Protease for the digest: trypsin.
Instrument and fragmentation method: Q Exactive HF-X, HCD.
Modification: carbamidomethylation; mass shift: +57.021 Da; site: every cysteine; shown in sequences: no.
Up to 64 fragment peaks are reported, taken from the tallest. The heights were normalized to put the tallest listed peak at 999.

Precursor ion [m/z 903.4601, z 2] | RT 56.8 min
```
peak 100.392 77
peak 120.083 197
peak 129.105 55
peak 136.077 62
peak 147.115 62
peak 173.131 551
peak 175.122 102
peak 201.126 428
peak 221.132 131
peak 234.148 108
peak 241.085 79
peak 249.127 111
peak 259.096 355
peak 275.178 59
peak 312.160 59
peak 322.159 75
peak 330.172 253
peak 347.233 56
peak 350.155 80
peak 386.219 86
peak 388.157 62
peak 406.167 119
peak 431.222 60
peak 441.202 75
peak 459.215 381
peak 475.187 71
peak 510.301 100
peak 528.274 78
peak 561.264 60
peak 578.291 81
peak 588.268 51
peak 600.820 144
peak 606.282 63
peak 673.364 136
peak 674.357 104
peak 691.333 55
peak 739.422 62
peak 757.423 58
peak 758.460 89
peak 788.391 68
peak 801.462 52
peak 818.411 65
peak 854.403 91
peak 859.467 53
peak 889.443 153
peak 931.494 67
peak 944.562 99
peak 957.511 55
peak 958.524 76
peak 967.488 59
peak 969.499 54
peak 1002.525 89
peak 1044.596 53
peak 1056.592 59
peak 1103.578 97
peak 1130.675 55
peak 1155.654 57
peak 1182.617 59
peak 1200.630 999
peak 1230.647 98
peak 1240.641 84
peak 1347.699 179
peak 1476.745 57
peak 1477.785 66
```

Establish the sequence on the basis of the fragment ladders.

In neutral form, the 2+ precursor at m/z 903.4601 has a mass of 1804.906 Da.

y series read C-terminus first; origin at water plus a proton (19.018):
y1 147.115: +128.097 = K
y2 234.148: +87.033 = S
y3 347.233: +113.085 = L/I
y4 510.301: +163.068 = Y
y5 673.364: +163.063 = Y
y6 788.391: +115.027 = D
y7 889.443: +101.052 = T
y8 1002.525: +113.082 = L/I
y9 1103.578: +101.053 = T
y10 1200.630: +97.052 = P
y11 1347.699: +147.069 = F
y12 1476.745: +129.046 = E
Remaining mass between the last y ion and MH+: 329.17 = a stretch of undetermined residues

Here is the b series, read from the N-terminus and starting from a proton (1.007):
b2 201.126: +200.119 = perhaps L/I + S, or T + V (order unknown)
b3 330.172: +129.046 = E
b4 459.215: +129.043 = E
b5 606.282: +147.067 = F

The steps fix <gap 200.119>EEFPTLTDYYLSK, where a mass stands for residues that they leave open. I and L are not distinguished.

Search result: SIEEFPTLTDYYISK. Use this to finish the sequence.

The gap of 200.119 is SI, calculated 200.116.
The peptide's calculated mass is 1804.877 Da.

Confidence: almost certain
What each peak is: y10 = 1200.630 | a2 = 173.131 | b2 = 201.126 | b4 = 459.215 | int EE = 259.096 | b3 = 330.172 | immonium F = 120.083 | y11 = 1347.699 | y7 = 889.443 | y10²⁺ = 600.820 | y5 = 673.364 | int EEF = 406.167 | y2 = 234.148 | y11²⁺ = 674.357 | y4 = 510.301 | y9 = 1103.578 | y8 = 1002.525 | a5 = 578.291 | int EE-H2O = 241.085 | int PTLTD = 528.274 | b4-H2O = 441.202 | y6 = 788.391 | b5 = 606.282 | y1 = 147.115 | int EEF-H2O = 388.157 | immonium Y = 136.077 | a4 = 431.222 | b3-H2O = 312.160 | y10-H2O = 1182.617 | y12 = 1476.745 | y3 = 347.233 | y1-H2O = 129.105